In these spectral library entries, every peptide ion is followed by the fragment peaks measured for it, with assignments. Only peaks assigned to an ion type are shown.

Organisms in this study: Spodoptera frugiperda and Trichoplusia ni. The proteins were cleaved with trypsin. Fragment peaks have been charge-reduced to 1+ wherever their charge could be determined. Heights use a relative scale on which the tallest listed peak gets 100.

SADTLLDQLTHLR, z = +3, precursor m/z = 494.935
110.072   5 (imm. H)
131.082   100 (a2)
159.076   39 (b2)
175.119   32 (y1)
187.144   17 (TL-28 internal)
189.087   10 (DT-28 internal)
199.071   7 (DT-18 internal)
201.124   4 (LD-28 internal)
215.139   13 (TL internal)
217.082   17 (DT internal)
229.118   4 (LD internal)
244.093   8 (DQ internal)
271.176   4 (y2-17)
274.103   8 (b3)
288.203   17 (y2)
312.155   23 (DTL-18 internal)
330.164   7 (DTL internal)
357.177   9 (LDQ internal)
425.263   12 (y3)
526.310   29 (y4)
639.394   19 (y5)
750.427   20 (y6-17)
767.452   24 (y6)
865.453   5 (y7-17)
882.478   53 (y7)
995.564   38 (y8)
1108.648   6 (y9)
Probability: 99%

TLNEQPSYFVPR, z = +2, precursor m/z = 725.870
120.081   12 (imm. F)
136.076   8 (imm. Y)
175.120   9 (y1)
187.144   60 (a2)
215.139   21 (b2)
216.098   8 (NE-28 internal)
226.082   11 (NE-18 internal)
244.093   24 (NE internal)
255.145   7 (y2-17)
272.172   28 (y2)
329.182   9 (b3)
354.141   6 (NEQ-18 internal)
371.240   7 (y3)
372.152   13 (NEQ internal)
458.226   8 (b4)
495.223   6 (PSYF internal)
518.309   7 (y4)
594.292   5 (PSYFV internal)
768.405   6 (y6)
865.457   100 (y7)
975.510   6 (y8-18)
976.492   7 (y8-17)
993.516   15 (y8)
1122.558   11 (y9)
1236.602   16 (y10)
Probability: 99%